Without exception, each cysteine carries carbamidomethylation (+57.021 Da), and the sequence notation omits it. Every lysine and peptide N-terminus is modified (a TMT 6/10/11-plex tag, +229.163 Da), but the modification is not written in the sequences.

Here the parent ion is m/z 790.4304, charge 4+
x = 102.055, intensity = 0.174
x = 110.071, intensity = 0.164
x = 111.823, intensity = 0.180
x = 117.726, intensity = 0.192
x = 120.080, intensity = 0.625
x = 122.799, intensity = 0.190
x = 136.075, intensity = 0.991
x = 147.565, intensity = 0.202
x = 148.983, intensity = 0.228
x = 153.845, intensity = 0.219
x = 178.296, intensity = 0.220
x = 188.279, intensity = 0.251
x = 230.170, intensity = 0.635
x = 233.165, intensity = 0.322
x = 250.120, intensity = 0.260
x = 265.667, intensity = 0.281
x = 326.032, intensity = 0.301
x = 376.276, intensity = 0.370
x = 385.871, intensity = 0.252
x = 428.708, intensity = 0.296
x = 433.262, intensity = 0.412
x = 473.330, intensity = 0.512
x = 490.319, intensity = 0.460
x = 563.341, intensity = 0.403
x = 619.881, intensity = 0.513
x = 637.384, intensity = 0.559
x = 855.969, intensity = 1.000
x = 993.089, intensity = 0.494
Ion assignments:
m/z 102.055: immonium E
m/z 120.080: immonium F
m/z 136.075: immonium Y
m/z 230.170: tag ion
m/z 376.276: y1
m/z 433.262: b3++
m/z 490.319: y2
m/z 563.341: b5++
m/z 619.881: b6++
m/z 637.384: y3
m/z 855.969: b10++
Assignment: KYDFLIIEDDPYYFLQFNK [fairly confident]
PTMs: only the fixed ones; Elemental formula: C145[13C]12H227N26[15N]3O39; Calculated monoisotopic mass: 3157.6985 Da; Error: -1.9 ppm; Protein: Aminotransferase class I/classII large domain-containing protein (AADAT, A0ABI7WUK7); Position in protein: 222-240; Taxon: Felis catus; Observed mass: 3157.692 Da

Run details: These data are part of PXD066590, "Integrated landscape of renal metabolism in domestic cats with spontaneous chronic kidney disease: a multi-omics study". Species of origin: Felis catus. Experimental condition: material: kidney medulla. Enzyme: trypsin. Spectra were acquired on Orbitrap Fusion Lumos.